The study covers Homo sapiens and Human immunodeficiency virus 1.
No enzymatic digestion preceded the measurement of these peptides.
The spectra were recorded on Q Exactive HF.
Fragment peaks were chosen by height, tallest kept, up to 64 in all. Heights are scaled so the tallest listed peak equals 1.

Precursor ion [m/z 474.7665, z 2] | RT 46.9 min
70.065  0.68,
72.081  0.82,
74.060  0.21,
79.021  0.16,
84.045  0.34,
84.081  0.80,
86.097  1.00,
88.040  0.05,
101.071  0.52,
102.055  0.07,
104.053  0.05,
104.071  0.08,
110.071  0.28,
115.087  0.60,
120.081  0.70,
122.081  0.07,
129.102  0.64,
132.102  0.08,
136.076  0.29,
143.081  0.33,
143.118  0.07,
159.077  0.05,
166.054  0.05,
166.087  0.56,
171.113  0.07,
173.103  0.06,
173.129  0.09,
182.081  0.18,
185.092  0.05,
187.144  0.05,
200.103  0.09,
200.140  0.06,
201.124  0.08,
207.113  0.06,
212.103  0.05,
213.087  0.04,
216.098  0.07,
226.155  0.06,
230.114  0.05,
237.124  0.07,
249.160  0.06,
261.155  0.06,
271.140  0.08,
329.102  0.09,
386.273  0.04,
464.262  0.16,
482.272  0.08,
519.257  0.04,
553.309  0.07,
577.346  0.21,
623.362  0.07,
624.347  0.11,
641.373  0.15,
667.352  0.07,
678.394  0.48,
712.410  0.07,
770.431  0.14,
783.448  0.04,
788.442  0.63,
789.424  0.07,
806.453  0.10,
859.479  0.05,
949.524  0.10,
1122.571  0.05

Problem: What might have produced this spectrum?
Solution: AAQTLRAAF, probability 99%

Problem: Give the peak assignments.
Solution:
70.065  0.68 [?],
72.081  0.82 [?],
74.060  0.21 [immonium T],
79.021  0.16 [?],
84.045  0.34 [immonium Q-17],
84.081  0.80 [?],
86.097  1.00 [immonium L/I],
88.040  0.05 [?],
101.071  0.52 [immonium Q],
102.055  0.07 [?],
104.053  0.05 [?],
104.071  0.08 [?],
110.071  0.28 [?],
115.087  0.60 [a2],
120.081  0.70 [immonium F],
122.081  0.07 [?],
129.102  0.64 [?],
132.102  0.08 [?],
136.076  0.29 [?],
143.081  0.33 [b2],
143.118  0.07 [?],
159.077  0.05 [?],
166.054  0.05 [?],
166.087  0.56 [y1],
171.113  0.07 [?],
173.103  0.06 [?],
173.129  0.09 [?],
182.081  0.18 [?],
185.092  0.05 [?],
187.144  0.05 [?],
200.103  0.09 [int AQ],
200.140  0.06 [?],
201.124  0.08 [?],
207.113  0.06 [?],
212.103  0.05 [int QT-18],
213.087  0.04 [?],
216.098  0.07 [?],
226.155  0.06 [?],
230.114  0.05 [int QT],
237.124  0.07 [y2],
249.160  0.06 [?],
261.155  0.06 [?],
271.140  0.08 [b3],
329.102  0.09 [?],
386.273  0.04 [?],
464.262  0.16 [y4],
482.272  0.08 [?],
519.257  0.04 [?],
553.309  0.07 [?],
577.346  0.21 [y5],
623.362  0.07 [b6-18],
624.347  0.11 [b6-17],
641.373  0.15 [b6],
667.352  0.07 [?],
678.394  0.48 [y6],
712.410  0.07 [b7],
770.431  0.14 [?],
783.448  0.04 [b8],
788.442  0.63 [y7-18],
789.424  0.07 [y7-17],
806.453  0.10 [y7],
859.479  0.05 [y8-18],
949.524  0.10 [?],
1122.571  0.05 [?]

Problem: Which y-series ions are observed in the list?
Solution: y1, y2, y4, y5, y6 and y7.